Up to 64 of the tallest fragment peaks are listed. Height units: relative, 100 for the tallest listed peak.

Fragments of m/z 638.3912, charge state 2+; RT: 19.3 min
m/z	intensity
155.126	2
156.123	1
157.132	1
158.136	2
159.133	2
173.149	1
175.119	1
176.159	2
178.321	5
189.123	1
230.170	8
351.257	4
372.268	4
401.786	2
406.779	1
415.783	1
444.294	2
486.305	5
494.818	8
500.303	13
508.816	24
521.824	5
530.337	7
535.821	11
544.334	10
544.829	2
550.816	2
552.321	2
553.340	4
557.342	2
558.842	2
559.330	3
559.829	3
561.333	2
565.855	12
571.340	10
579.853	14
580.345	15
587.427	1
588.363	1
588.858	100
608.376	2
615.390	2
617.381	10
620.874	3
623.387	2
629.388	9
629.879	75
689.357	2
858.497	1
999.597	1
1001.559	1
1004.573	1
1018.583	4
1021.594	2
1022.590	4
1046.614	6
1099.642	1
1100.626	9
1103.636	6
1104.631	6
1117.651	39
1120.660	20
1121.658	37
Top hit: [+229.1629]-K[+229.1629]RSGEAAV
Assignment confidence: highly likely, 95%
Calculated monoisotopic mass: 1274.7712 Da
Share of listed intensity explained: 33%
Cleavages seen: 5 of 7
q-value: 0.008
Protein match: ATP-dependent 6-phosphofructokinase, muscle type (Pfkm, P47857)
Fragment assignments: y2 (189.123), cleaved tag (230.170), b4++ (444.294), b5-NH3++ (500.303), b5++ (508.816), b6-NH3++ (535.821), b6++ (544.334), b7-NH3++ (571.340), b7++ (579.853), b1 (587.427), prec-H2O++ (629.388), prec-NH3++ (629.879), y7 (689.357), b5-NH3 (999.597)

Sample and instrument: The sample material stems from Mus musculus. Experimental condition: strain: C57BL/6J; material: quadriceps muscle; extract: TiO2 phosphopeptide enrichment (acetyl-lysine flow-through); sex: female; mixed groups: young, aged, aged + Corylin, pooled reference. Digested with trypsin. Spectra from Orbitrap Fusion Lumos.